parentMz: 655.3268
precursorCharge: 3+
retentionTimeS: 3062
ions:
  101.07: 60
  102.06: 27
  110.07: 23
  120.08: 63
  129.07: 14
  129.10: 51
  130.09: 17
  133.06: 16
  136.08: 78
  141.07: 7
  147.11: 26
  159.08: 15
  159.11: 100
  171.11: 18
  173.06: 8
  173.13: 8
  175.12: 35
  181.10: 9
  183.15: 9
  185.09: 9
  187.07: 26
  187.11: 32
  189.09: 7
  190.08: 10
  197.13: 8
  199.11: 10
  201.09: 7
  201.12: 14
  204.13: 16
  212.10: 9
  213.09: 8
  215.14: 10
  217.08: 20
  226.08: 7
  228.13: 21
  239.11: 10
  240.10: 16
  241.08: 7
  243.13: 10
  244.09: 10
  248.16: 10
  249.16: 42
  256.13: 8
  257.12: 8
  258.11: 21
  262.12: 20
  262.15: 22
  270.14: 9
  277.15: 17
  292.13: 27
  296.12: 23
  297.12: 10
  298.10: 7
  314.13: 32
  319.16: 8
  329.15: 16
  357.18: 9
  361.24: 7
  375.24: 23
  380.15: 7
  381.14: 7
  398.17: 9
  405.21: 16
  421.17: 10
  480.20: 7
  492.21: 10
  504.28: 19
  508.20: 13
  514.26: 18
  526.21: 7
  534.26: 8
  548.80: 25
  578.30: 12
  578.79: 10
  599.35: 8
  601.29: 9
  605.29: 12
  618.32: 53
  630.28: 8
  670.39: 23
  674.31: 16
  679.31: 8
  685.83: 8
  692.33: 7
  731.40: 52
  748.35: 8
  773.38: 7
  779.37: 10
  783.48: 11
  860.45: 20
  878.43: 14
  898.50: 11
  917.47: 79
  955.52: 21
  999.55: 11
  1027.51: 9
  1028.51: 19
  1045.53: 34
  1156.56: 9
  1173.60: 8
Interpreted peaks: imm Q = 101.07; imm E = 102.06; imm Y = 136.08; y1 = 175.12; a2 = 249.16; y2 = 262.15; b2 = 277.15; internal QEA = 329.15; internal ELN = 357.18; y3 = 375.24; b3 = 405.21; internal YQE = 421.17; internal YQEA = 492.21; y4 = 504.28; y9-H2O++ = 514.26; b4 = 534.26; y10-H2O++ = 578.30; y5-NH3 = 601.29; b5 = 605.29; y5 = 618.32; b6-H2O = 674.31; b6 = 692.33; y6 = 731.40; b7-H2O = 773.38; y7 = 860.45; y8 = 917.47; y9-H2O = 1027.51; y9-NH3 = 1028.51; y9 = 1045.53; y10-NH3 = 1156.56
Candidates:
1) IYQEASVQQGELNELSR (almost certain, 99%)
Modified residues: none
Calculated monoisotopic mass: 1962.9647 Da
Error: -3.1 ppm
Backbone bonds with an ion: 14 of 16
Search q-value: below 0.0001
Protein's organism: Drosophila melanogaster
Observed mass: 1962.959 Da
Stretches of unproven order: I1-Y2, V7-Q8

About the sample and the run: In terms of species, the sample is from Drosophila melanogaster. Proteins were cut into peptides with trypsin. Fragmentation: HCD; instrument: Q Exactive.